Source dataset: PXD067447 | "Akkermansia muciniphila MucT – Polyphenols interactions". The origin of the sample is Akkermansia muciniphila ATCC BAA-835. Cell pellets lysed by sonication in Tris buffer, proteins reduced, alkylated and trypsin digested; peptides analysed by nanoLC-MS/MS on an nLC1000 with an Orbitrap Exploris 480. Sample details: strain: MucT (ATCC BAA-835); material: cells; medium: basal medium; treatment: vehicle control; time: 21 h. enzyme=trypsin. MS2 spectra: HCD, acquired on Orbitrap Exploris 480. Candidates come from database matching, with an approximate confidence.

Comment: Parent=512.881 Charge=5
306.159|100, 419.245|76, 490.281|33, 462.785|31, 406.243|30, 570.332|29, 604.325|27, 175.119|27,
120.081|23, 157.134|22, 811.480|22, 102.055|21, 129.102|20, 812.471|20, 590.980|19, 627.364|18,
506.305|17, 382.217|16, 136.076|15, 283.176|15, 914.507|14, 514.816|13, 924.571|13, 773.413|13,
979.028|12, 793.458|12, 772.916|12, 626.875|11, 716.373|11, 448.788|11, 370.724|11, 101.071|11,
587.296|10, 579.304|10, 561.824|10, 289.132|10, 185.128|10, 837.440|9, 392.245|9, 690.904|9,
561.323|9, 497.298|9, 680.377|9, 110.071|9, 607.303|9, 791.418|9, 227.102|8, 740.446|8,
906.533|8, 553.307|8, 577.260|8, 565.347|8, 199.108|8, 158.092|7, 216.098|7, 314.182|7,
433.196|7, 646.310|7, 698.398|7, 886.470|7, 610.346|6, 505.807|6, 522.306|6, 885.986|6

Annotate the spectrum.
175.119  y(1)
306.159  y(2)
419.245  y(3)
490.281  y(4)
604.325  y(5)
627.364  b(5)
314.182  b(5)++
740.446  b(6)
370.724  b(6)++
811.480  b(7)
406.243  b(7)++
924.571  b(8)
462.785  b(8)++
506.305  b(9)++
570.332  b(10)++
626.875  b(11)++
690.904  b(12)++
812.471  b(14)++
885.986  b(15)++
914.507  b(16)++
979.028  b(17)++
158.092  y(1)-NH3
289.132  y(2)-NH3
587.296  y(5)-NH3
646.310  y(11)-NH3++
382.217  b(3)-NH3
793.458  b(7)-H2O
497.298  b(9)-H2O++
561.323  b(10)-H2O++
561.824  b(10)-NH3++
157.134  internal LA-CO
185.128  internal LA
216.098  internal SQ
101.071  Q immonium
102.055  E immonium
120.081  F immonium

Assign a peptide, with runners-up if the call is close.
KRNLDLALSQIQKDFGENAIMR - 0.99

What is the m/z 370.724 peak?
m/z: 370.724 | Ion: b(6)++ | Description: the first 6 residues (KRNLDL), charge 2+

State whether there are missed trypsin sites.
3, located after K1, R2 and K13.

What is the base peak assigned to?
m/z 306.159, ion y(2), the last 2 residues (MR), charge 1+.

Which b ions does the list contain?
b5, b6, b7, b8, b9, b10, b11, b12, b14, b15, b16 and b17.